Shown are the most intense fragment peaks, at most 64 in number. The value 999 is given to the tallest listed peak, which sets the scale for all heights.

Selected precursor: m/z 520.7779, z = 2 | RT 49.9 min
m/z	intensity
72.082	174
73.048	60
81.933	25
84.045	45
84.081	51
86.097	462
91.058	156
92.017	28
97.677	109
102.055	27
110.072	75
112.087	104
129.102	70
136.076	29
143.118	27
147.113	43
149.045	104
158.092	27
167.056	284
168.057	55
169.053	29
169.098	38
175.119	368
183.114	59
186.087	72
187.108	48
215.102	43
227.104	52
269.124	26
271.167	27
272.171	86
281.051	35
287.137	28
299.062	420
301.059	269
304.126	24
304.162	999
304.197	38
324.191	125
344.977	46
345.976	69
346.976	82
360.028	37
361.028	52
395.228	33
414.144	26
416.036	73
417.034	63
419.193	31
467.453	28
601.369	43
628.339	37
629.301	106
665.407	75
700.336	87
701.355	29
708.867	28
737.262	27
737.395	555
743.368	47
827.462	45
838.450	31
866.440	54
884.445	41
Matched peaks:
72.082: Imm-V
84.045: a1
86.097: Imm-L/I
102.055: Imm-E
112.087: Imm-R-17
158.092: y1-17
175.119: y1
183.114: a2
287.137: y2-17
304.162: y2
324.191: b3
395.228: b4
419.193: y3
629.301: y5-17
700.336: y6-17
737.395: b7
866.440: b8
Proposed peptide: [Gln->pyro-Glu]-QVLAARDER
Confidence in the match: secure, 98%
Modifications: cyclisation to pyroglutamate on the N-terminus | Formula: C43H73N15O15 | Protein match: Uncharacterized protein (LtaPh_1912651, A0A640KEC3) | Protein positions: 721-729 | Species: Leishmania tarentolae | Precursor neutral mass: 1039.541 Da | Order not shown by the fragments: Q1-L3, A5-R6

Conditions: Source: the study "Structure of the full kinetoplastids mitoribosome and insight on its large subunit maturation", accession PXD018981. Species listed for the study: Leishmania tarentolae and Trypanosoma cruzi cruzi. Cleaved with trypsin. Instrument used: Q Exactive. Fragmentation used: HCD.